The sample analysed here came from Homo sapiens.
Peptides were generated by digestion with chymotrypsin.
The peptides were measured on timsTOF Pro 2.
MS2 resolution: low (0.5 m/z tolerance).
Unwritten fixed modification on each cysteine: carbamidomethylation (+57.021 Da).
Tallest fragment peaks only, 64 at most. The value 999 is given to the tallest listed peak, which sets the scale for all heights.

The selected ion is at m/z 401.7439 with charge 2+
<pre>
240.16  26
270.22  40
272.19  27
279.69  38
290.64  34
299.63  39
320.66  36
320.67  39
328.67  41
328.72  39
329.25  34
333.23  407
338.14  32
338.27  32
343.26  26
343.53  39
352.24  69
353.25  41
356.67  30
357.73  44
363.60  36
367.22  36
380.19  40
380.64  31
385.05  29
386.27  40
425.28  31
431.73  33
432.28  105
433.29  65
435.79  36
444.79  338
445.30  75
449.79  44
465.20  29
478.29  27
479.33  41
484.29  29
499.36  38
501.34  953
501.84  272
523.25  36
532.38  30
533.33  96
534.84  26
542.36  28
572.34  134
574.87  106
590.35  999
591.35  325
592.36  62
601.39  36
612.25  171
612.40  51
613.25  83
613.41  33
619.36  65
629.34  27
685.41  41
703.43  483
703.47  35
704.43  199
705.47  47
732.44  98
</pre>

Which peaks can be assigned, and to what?
y2 +KW 333.23, y3 +V 432.28, y4 +T 533.33, y5 +G 590.35, y6 +L 703.43, b3 +VLG 270.22, y5-18 572.34, y6-18 685.41, y5 M+1 591.35

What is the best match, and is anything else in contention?
VLGTVKW
Estimated probability: 99%